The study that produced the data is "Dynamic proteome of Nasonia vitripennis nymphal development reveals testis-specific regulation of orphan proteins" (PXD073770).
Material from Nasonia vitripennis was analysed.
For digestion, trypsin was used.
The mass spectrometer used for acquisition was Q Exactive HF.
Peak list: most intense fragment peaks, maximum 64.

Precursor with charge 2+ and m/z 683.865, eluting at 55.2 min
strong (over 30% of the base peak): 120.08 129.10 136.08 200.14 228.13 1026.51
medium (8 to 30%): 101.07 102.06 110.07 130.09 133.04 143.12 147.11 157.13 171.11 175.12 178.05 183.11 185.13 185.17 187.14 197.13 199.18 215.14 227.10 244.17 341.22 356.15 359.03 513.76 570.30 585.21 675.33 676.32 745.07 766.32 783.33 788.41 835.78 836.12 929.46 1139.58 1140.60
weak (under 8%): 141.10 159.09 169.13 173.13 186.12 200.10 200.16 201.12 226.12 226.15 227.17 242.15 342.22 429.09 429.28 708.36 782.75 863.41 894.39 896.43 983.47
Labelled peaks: y1 147.11, y2 244.17, y8 929.46, y9 1026.51, y9++ 513.76, y10++ 570.30, b2 228.13, b3 341.22, y1-H2O 129.10, y1-NH3 130.09, y2-H2O 226.15, a2 200.14, internal VP-CO 169.13, internal VP 197.13, internal IL-CO 199.18, internal PE 227.10, internal IL 227.17, internal PEE 356.15, internal PEEND 585.21, imm(E) 102.06
Top hit: NILPEENDVVPK (good, 90%)
Mods: none; Monoisotopic mass: 1365.7140 Da; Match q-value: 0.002; From protein: Transportin-3 (100118891, A0A7M7G4E1)